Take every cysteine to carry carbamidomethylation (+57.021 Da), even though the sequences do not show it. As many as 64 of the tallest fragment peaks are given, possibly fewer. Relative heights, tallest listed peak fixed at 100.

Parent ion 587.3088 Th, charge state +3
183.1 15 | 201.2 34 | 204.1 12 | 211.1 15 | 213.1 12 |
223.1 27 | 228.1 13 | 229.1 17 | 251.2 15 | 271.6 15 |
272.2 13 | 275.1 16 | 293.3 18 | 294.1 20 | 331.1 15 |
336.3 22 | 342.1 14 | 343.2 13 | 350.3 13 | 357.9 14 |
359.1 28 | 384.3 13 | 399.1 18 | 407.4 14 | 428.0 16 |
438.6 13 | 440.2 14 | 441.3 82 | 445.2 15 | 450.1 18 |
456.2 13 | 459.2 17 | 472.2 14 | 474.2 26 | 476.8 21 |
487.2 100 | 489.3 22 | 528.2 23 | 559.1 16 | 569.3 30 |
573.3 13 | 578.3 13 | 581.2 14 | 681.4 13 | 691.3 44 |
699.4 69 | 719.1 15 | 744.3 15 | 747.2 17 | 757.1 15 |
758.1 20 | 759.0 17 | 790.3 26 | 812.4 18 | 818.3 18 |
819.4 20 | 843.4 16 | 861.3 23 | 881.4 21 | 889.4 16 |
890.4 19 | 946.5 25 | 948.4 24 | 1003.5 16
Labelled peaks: y3 342.1, y4 399.1, y5 528.2, y6 691.3, y7 790.3, y8 861.3, y9 948.4, b2 275.1, b4 489.3, b6 699.4, b6²⁺ 350.3, b8-H2O²⁺ 441.3, b12²⁺ or b6-H2O 681.4, b7 or y15²⁺ 812.4
Match: HHITPLLSAVYEGHVS
P(correct): 0.99
Formula: C80H122N22O23
Intensity explained: 30%
Cleavages seen: 10 of 15
Protein match: Myotrophin (Mtpn, P62774)
Organism: Mus musculus
Precursor neutral mass: 1758.905 Da
Cleavage: one end was not made by the enzyme
Order not shown by the fragments: I3-T4, P5-L6, H14-S16

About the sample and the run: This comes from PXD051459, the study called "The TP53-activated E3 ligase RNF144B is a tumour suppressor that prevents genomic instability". The biological material was derived from Mus musculus. Conditions of this sample: material: oncogene-expressing (E1A, HRas G12V) mouse embryonic fibroblasts; genotype: Rnf144b knockdown (shRNA); medium: DMEM with 10% FBS. The protease used was trypsin. Mass spectrometer: Orbitrap Eclipse. Fragmentation method: HCD. Expect fragment mass errors of up to 0.5 m/z.